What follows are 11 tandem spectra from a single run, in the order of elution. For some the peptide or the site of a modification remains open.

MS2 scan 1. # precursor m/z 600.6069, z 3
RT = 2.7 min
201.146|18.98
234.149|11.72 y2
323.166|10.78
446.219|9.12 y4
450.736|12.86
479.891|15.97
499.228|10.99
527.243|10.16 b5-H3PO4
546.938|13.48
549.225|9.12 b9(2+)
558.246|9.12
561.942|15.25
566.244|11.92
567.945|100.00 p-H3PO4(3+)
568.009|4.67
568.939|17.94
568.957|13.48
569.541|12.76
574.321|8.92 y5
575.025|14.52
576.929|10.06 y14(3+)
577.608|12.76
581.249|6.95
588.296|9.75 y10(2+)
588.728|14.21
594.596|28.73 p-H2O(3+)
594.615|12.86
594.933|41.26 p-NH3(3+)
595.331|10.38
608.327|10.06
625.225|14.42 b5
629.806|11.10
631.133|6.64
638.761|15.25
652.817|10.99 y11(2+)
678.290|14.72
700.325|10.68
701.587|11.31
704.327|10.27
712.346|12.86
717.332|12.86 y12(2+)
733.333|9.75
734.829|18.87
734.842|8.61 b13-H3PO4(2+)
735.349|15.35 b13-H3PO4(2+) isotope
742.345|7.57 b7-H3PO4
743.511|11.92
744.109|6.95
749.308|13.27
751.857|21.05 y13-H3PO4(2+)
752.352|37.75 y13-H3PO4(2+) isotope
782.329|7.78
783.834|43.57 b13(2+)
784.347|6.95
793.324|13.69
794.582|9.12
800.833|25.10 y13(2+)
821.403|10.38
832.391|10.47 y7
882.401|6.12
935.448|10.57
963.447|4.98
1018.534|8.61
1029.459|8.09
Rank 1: AKS[+79.9663]EENTKEEKPDSK
Reliability: near certain
Alternatives: -

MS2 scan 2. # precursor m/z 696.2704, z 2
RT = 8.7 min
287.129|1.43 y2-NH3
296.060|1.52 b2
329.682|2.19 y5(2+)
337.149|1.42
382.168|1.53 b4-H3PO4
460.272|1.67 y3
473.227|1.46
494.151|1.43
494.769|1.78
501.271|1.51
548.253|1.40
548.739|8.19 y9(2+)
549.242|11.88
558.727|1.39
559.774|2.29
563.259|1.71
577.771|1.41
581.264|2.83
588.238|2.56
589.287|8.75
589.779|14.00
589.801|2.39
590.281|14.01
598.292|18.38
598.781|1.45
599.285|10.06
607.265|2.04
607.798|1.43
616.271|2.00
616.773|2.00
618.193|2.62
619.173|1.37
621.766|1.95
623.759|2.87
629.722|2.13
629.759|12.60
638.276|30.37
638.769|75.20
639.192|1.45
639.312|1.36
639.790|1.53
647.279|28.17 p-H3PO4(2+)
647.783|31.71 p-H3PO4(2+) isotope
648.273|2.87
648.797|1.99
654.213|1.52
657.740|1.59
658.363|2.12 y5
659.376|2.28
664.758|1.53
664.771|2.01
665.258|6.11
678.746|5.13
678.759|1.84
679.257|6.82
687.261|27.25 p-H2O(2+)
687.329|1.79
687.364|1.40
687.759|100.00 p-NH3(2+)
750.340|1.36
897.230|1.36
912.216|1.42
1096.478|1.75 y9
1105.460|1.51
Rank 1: QS[+79.9663]PSSS[+79.9663]PTRER
Reliability: toss-up
Alternatives: QS[+79.9663]PSS[+79.9663]SPTRER [long shot]; QS[+79.9663]PS[+79.9663]SSPTRER [long shot]

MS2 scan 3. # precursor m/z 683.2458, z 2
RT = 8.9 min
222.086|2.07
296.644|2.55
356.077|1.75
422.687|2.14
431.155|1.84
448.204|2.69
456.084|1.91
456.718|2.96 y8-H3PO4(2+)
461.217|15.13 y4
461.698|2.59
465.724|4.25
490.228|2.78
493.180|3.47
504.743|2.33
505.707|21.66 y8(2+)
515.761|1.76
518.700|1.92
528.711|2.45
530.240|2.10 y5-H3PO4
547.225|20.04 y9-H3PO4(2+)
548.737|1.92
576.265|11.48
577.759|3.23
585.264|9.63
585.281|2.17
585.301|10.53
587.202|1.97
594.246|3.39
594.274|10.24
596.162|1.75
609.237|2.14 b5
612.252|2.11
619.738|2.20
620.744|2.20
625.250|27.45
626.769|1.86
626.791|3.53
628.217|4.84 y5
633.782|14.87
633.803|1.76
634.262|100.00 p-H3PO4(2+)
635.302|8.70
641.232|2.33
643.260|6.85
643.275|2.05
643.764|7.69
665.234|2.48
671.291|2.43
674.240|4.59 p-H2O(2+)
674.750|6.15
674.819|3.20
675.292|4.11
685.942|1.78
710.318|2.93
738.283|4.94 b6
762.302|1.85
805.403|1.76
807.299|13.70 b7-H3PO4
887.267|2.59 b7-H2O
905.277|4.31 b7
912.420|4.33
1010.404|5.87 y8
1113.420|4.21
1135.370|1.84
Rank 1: SST[+79.9663]PRES[+79.9663]PC[+57.0215]GK
Reliability: very likely
Alternatives: -

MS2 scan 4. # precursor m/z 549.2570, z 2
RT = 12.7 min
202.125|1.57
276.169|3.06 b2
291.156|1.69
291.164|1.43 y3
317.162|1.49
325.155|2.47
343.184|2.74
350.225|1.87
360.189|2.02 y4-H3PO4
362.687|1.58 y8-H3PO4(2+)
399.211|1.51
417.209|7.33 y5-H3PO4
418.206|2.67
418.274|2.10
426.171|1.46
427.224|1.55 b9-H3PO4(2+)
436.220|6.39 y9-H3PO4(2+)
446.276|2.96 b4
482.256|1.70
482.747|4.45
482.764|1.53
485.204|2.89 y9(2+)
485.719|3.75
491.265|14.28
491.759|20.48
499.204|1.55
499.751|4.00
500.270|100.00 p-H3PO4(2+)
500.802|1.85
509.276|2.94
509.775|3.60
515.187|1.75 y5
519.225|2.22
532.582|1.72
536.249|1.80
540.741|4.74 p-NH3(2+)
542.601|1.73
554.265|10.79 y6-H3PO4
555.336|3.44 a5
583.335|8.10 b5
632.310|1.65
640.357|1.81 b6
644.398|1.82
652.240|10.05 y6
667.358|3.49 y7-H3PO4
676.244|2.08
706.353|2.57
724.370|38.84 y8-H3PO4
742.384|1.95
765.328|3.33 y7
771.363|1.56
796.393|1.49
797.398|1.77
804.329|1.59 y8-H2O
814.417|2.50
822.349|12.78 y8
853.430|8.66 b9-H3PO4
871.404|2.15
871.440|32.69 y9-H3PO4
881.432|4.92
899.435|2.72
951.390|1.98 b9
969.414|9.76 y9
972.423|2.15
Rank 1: KFGLHGS[+79.9663]SGK
Reliability: very likely
Alternatives: KFGLHGSS[+79.9663]GK [long shot]

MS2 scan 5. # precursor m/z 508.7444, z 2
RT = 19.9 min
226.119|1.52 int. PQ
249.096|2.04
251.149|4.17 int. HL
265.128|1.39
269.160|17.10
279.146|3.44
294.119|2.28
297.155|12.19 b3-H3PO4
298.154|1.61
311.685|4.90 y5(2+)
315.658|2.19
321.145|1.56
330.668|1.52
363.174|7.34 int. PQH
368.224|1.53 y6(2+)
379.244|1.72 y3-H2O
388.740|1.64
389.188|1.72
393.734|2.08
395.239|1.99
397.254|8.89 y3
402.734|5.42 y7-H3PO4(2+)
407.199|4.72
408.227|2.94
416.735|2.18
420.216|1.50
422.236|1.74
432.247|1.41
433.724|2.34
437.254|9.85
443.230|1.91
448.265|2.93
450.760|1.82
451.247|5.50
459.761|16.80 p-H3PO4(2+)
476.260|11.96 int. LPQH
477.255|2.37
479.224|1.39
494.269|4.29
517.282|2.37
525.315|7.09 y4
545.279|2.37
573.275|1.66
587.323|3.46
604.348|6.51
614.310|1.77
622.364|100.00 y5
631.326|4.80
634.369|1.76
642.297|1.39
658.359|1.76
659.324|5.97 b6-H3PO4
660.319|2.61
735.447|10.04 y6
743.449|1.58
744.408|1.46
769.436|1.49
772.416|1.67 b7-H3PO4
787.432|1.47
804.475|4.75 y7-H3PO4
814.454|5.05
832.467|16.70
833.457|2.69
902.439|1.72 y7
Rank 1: NS[+79.9663]LPQHLK
Reliability: near certain
Alternatives: -

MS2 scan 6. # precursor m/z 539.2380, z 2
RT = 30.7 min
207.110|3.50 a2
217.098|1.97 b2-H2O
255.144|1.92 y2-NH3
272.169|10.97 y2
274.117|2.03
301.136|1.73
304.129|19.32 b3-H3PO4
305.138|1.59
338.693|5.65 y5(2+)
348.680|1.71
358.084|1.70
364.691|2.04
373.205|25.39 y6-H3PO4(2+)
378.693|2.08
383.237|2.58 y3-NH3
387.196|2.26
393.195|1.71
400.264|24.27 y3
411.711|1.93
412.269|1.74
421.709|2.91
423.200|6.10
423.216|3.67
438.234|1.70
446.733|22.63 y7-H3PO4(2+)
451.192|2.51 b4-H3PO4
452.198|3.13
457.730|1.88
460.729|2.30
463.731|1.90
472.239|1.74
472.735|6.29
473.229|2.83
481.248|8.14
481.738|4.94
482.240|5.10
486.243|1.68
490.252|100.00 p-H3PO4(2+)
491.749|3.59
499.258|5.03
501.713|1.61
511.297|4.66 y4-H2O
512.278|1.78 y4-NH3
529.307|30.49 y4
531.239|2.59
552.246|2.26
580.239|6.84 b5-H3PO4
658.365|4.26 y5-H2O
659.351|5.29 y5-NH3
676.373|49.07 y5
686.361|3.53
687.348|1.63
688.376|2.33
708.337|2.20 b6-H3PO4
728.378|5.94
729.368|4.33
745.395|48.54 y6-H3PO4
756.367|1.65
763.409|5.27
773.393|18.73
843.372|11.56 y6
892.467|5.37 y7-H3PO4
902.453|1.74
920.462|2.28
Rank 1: SFS[+79.9663]FEKPR
Reliability: near certain
Alternatives: -

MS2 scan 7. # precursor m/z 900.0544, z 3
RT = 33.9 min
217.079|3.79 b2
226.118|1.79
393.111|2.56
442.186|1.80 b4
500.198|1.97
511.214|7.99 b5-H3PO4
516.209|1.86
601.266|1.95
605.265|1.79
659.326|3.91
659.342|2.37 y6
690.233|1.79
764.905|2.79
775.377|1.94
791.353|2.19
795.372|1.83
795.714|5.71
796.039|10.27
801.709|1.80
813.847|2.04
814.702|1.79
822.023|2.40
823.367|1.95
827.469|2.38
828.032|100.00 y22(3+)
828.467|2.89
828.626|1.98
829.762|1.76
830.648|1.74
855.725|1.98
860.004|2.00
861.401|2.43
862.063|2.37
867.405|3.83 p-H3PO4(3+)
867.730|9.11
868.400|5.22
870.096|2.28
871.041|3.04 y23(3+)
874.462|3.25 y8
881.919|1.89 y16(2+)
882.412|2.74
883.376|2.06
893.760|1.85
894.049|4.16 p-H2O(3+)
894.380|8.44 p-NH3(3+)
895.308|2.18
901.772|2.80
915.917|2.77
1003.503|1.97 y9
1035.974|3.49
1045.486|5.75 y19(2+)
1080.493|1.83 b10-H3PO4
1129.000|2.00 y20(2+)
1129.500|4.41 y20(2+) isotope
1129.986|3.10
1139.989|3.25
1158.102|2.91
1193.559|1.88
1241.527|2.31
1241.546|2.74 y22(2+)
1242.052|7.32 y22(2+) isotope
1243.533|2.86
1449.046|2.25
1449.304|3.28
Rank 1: SEPQS[+79.9663]PTEELSEAETESKPQTEGK
Reliability: very likely
Alternatives: -

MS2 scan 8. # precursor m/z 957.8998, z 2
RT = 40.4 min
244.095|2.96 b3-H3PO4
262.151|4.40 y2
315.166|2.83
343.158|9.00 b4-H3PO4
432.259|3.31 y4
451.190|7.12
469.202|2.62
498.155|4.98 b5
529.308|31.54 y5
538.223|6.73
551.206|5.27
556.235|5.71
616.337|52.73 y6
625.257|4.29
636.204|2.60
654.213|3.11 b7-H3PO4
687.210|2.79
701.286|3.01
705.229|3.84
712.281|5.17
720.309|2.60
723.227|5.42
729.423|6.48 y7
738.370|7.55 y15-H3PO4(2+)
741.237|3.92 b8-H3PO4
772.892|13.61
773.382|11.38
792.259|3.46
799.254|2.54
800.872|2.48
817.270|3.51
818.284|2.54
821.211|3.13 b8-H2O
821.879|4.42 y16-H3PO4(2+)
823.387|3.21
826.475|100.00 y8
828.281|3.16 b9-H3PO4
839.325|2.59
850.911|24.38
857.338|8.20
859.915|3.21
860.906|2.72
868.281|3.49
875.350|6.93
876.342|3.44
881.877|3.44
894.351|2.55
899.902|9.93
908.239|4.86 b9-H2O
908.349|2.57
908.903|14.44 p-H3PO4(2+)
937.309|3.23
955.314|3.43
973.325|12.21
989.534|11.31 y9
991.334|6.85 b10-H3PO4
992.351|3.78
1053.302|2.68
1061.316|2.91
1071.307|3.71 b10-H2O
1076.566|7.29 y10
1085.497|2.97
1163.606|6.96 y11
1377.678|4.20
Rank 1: SSS[+79.9663]VGS[+79.9663]SSSYPISPAVSR
Reliability: long shot
Alternatives: SSS[+79.9663]VGSS[+79.9663]SSYPISPAVSR [long shot]; S[+79.9663]SSVGS[+79.9663]SSSYPISPAVSR [long shot]; S[+79.9663]SSVGSS[+79.9663]SSYPISPAVSR [long shot]

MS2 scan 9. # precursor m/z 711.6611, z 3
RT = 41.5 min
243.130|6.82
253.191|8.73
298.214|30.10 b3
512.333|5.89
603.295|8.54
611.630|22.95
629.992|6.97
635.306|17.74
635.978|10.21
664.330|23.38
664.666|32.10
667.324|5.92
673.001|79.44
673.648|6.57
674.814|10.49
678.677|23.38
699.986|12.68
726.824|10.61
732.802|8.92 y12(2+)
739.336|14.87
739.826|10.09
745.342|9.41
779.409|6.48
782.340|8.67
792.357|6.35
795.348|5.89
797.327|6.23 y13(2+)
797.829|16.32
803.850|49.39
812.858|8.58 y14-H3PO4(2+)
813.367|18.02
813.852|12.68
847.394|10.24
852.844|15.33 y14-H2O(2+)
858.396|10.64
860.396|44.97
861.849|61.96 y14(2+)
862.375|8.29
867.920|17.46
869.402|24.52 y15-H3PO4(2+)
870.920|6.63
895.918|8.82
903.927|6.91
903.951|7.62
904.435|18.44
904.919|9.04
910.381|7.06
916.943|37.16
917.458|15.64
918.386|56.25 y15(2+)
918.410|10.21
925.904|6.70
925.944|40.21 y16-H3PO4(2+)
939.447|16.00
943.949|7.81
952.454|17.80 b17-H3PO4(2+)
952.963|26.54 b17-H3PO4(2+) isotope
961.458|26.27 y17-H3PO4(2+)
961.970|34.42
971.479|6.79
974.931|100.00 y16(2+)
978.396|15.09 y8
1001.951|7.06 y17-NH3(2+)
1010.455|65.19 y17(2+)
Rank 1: IALLEEENSRPHTNETS[+79.9663]L
Reliability: toss-up
Alternatives: IALLEEENSRPHTNET[+79.9663]SL [long shot]; IALLEEENSRPHT[+79.9663]NETSL [long shot]; IALLEEENS[+79.9663]RPHTNETSL [long shot]

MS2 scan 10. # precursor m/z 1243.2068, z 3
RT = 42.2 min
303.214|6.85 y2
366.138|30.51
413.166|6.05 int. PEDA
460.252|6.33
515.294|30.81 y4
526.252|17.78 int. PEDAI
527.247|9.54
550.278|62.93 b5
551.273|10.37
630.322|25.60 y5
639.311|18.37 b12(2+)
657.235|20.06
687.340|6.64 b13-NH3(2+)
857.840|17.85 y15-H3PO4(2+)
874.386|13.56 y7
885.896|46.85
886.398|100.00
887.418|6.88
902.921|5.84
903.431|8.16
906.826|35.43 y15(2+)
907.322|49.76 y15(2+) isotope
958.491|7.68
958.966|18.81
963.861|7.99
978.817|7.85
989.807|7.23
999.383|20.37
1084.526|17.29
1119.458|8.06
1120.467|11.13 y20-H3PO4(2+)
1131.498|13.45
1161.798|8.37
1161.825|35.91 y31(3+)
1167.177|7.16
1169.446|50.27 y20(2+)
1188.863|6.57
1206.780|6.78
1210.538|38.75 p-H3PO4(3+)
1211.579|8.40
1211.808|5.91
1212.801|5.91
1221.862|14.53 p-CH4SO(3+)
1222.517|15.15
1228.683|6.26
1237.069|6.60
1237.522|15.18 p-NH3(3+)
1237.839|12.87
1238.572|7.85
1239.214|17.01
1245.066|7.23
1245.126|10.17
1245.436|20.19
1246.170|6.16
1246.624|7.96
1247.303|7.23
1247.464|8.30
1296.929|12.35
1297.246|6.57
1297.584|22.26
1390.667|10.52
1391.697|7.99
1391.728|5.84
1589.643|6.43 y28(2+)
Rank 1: MLPHAPGVQM[+15.9949]QAIPEDAIPEES[+79.9663]GDEDEDDPDKR
Reliability: very likely
Alternatives: -

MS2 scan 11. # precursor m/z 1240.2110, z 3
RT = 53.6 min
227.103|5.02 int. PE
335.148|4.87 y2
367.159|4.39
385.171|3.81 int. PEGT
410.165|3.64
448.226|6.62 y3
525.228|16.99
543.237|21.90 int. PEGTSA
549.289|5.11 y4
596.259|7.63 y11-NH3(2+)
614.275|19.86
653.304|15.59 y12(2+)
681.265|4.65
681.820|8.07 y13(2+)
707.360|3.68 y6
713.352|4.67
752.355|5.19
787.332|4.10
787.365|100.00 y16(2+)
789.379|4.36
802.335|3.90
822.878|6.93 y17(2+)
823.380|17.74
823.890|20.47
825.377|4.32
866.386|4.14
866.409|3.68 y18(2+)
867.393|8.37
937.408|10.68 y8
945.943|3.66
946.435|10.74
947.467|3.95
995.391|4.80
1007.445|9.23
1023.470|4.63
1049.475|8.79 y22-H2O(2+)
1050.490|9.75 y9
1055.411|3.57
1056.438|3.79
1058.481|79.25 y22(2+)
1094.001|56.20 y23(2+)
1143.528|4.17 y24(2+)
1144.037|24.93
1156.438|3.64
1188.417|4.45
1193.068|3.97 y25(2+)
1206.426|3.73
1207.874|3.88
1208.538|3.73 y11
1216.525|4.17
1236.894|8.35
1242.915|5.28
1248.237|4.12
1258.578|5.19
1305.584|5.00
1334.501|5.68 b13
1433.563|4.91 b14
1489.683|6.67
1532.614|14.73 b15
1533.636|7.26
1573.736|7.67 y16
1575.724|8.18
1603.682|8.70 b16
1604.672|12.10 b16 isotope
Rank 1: LAS[+79.9663]PSGSTS[+79.9663]SGLEVVAPEGTSAPGGGPGTLDDSATIC[+57.0215]R
Reliability: long shot
Alternatives: LAS[+79.9663]PSGSTSS[+79.9663]GLEVVAPEGTSAPGGGPGTLDDSATIC[+57.0215]R [long shot]; LAS[+79.9663]PSGS[+79.9663]TSSGLEVVAPEGTSAPGGGPGTLDDSATIC[+57.0215]R [long shot]; LAS[+79.9663]PS[+79.9663]GSTSSGLEVVAPEGTSAPGGGPGTLDDSATIC[+57.0215]R [long shot]

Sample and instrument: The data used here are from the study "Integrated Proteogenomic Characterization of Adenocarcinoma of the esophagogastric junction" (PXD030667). Organism(s): Homo sapiens. Cleaved with trypsin. The instrument used was autoflex.